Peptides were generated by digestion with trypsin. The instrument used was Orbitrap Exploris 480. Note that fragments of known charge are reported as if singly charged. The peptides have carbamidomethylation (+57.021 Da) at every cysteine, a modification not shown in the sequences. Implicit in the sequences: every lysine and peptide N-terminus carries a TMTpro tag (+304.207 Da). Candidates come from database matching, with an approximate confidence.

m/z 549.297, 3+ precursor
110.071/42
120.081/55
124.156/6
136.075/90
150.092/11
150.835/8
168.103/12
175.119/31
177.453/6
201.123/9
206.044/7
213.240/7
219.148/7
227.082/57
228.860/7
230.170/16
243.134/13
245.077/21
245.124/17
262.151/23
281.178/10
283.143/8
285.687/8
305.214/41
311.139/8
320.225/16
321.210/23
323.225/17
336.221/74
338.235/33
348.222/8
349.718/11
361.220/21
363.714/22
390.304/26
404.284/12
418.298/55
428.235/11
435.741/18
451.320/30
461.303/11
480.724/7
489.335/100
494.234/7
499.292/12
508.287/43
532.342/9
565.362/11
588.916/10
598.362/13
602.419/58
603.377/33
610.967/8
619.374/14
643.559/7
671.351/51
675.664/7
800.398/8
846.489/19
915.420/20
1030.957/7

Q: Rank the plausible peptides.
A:
#1 IALEDEYFVSR (almost certain, 99%)

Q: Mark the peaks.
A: 120.081 F immonium, 136.075 Y immonium, 175.119 y1, 243.134 int LE, 245.077 int ED, 245.124 y2-NH3, 262.151 y2, 283.143 int YF-CO, 305.214 cleaved tag, 311.139 int YF, 361.220 y3, 390.304 a1, 418.298 b1, 489.335 b2, 508.287 y4, 602.419 b3, 671.351 y5, 800.398 y6, 846.489 b5, 915.420 y7

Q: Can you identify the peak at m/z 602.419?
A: m/z 602.419 is identified as b3, representing the first 3 residues (IAL), charge 1+.

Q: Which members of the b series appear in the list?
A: b1, b2, b3 and b5.

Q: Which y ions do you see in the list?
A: y1, y2, y3, y4, y5, y6 and y7.

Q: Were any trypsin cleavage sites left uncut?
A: No.